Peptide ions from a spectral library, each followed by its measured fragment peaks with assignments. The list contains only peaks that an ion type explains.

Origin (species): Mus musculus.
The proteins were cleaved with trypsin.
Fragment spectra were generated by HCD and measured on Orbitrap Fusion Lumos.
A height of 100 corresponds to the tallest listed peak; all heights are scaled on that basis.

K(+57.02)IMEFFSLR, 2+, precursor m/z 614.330
120.0808 4 Imm-F
175.1187 10 y1
245.1292 2 internal IM
271.2135 12 a2
282.1821 10 b2-NH3
299.2078 2 b2
358.2125 7 y3-NH3
375.2343 3 y3
412.2375 4 b3-H2O
413.2213 3 b3-NH3
430.2464 3 b3
522.3036 6 y4
559.2905 3 b4
605.3296 2 precursor-H2O 2+
669.3724 18 y5
798.4141 22 y6
929.4509 100 y7
1042.5348 38 y8
ID confidence: 85%
Not ruled out: (+57.02)-KIMEFFSLR: 5%

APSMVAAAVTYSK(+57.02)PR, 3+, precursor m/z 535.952
136.0747 35 Imm-Y
141.1013 22 a2
143.0807 12 internal AA
143.1167 8 internal VA-CO
157.0964 8 internal PS-CO
169.0962 20 b2
171.1119 8 internal VA
175.1182 12 y1
185.0913 15 internal PS
191.0843 8 internal SM-CO
201.1226 7 internal VT
214.1176 10 internal AAA
219.0789 15 internal SM
238.1201 8 b3-H2O
242.1490 8 internal VAA
255.1453 7 y2-NH3
256.1288 18 b3
272.1702 22 y2
298.1218 8 internal PSM-H2O
313.1860 8 internal VAAA
316.1328 11 internal PSM
354.1940 8 y5 2+
404.7185 9 y6 2+
415.2033 14 internal PSMV
457.2866 13 y3
486.2380 14 b5
544.3203 68 y4
557.2762 19 b6
610.3056 7 b7-H2O
628.3122 27 b7
699.3580 16 b8
707.3834 64 y5
808.4310 100 y6
907.4965 23 y7
978.5338 20 y8
1049.5677 13 y9
1050.5710 15 y9 isotope
1120.6064 12 y10
1121.6097 14 y10 isotope
ID confidence: 90%

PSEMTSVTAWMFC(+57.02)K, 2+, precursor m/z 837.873
120.0820 24 Imm-F
129.1035 19 y1-H2O
130.0880 9 y1-NH3
133.0442 8 Imm-C(cam)
147.1148 18 y1
157.0992 36 a2
159.0936 27 Imm-W
167.0837 39 b2-H2O
185.0947 53 b2
217.0855 13 internal SE
233.0974 10 internal MT
258.1291 8 internal AW
289.1387 12 y2-H2O
296.1291 79 b3-H2O
307.1488 80 y2
308.1127 12 internal FC(+57.02)
314.1401 100 b3
318.1329 10 internal WM
348.1301 10 internal SEM
417.1897 14 a4
445.1846 28 b4
454.2201 72 y3
490.2221 12 internal TAWM
528.2234 19 b5-H2O
546.2332 15 b5
585.2629 72 y4
615.2557 15 b6-H2O
714.3262 13 b7-H2O
771.3441 71 y5
842.3834 43 y6
886.4198 12 b9-H2O
943.4291 84 y7
1042.5022 36 y8
1129.5322 72 y9
1230.5779 80 y10
1361.6210 41 y11
1490.6552 23 y12
1577.6952 46 y13
ID confidence: 99%